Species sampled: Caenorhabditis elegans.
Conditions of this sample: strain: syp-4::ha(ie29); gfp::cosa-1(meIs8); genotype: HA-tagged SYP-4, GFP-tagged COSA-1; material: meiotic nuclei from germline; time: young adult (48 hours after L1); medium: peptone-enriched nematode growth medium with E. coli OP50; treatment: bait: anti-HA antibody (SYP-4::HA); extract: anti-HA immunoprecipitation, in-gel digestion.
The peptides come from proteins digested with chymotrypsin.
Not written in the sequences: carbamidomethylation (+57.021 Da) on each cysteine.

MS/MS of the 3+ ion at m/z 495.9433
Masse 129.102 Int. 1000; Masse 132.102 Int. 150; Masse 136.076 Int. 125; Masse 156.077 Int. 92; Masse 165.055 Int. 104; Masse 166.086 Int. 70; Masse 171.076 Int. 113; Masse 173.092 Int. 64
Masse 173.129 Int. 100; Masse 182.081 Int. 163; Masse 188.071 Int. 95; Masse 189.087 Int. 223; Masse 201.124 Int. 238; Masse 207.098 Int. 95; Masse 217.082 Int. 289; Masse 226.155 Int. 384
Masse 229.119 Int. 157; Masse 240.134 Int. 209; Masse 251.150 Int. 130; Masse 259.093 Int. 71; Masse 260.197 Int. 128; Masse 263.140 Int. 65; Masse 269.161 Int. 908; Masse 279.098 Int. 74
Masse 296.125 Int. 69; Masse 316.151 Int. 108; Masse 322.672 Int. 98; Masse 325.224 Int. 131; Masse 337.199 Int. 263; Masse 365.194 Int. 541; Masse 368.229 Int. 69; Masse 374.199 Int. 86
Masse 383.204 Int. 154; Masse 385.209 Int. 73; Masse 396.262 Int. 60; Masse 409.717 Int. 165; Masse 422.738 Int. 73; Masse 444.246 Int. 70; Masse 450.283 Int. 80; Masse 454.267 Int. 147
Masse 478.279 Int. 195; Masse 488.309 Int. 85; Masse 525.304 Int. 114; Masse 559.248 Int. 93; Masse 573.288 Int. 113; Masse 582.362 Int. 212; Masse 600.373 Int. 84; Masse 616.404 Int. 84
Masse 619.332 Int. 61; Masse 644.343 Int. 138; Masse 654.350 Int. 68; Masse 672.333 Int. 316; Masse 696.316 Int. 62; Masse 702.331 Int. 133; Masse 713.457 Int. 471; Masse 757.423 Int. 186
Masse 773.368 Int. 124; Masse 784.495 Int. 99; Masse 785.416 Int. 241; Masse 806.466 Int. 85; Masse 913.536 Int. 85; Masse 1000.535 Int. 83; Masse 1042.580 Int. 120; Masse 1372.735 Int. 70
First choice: KSEVEEAPKVEKL - 99%
Chemical formula: C65H112N16O23 | Mass error: -0.4 ppm | Matched intensity: 16% | Bond coverage: 9 of 12 | From protein: Mitochondrial import inner membrane translocase subunit TIM50 (scpl-4, Q22647) | Location: 77-89 | Taxon: Caenorhabditis elegans | Order not fixed by the main ion series: K1-E3, V10-E11
Marked peaks: 132.102 y(1), 173.092 b(3)²⁺, 260.197 y(2), 444.246 b(4), 488.309 y(4), 573.288 b(5), 616.404 y(5), 702.331 b(6), 713.457 y(6), 773.368 b(7), 784.495 y(7), 913.536 y(8), 1042.580 y(9)